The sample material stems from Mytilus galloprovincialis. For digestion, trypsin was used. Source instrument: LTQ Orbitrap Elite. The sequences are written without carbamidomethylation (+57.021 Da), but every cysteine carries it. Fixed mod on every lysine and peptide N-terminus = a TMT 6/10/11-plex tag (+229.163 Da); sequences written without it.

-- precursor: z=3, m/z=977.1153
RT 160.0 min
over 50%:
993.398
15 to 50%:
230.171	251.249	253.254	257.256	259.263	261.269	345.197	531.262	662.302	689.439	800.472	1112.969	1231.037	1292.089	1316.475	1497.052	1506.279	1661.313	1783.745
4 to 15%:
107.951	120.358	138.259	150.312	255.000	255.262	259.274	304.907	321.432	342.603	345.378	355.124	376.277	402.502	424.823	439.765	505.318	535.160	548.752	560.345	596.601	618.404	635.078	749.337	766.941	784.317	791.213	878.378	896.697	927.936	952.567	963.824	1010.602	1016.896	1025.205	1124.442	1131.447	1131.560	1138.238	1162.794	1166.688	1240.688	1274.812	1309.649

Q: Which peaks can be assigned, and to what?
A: 376.277 is y1 +K, 505.318 is y2 +E, 618.404 is y3 +L, 689.439 is y4 +A, 345.197 is b1 +N[Deamidated], 531.262 is b3 +AD, 662.302 is b4 +M, 749.337 is b5 +S, 878.378 is b6 +E, 993.398 is b7 +D, 1124.442 is b8 +M, 800.472 is y5-NH3, 230.171 is tag ion

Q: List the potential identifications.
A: N[Deamidated]ADMSEDMQQDAVDCATQALEK
Est. probability: 99%